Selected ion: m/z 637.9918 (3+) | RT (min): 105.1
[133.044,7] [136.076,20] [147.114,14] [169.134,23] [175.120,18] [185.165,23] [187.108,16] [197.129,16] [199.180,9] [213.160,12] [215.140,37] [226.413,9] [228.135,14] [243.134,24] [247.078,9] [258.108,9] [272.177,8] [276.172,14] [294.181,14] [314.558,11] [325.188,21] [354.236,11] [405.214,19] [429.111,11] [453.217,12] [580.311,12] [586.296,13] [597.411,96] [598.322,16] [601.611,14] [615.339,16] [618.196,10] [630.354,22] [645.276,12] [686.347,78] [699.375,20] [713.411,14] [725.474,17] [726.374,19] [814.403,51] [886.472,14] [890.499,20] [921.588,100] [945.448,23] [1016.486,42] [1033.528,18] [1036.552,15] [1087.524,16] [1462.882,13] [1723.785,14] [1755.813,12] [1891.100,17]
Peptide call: LVQEGAQVAAMDLYEFK, 0.99
Chemical formula: C86H134N20O27S
Theoretical neutral mass: 1910.9448 Da
Mass error: +4.6 ppm
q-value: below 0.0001
Stretches of unproven order: L1-V2, Q3-A6, Y14-E15
Annotated peaks:
y6 814.403
y8 1016.486
a2 185.165
y7 945.448
Y immonium 136.076
y5 699.375
b7 726.374
y3-18 405.214
y9 1087.524
b6 598.322
y1 147.114
y2-18 276.172
y2 294.181
y4 586.296
b6-18 580.311
b2 213.160
int(EGA) 258.108

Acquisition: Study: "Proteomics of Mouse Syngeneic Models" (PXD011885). Sample source (organism): Mus musculus. Conditions of this sample: strain: A20; tumor type: B cell lymphoma; extract: membrane-enriched fraction. enzyme=trypsin. Mass spectrometer Q Exactive, fragmentation HCD.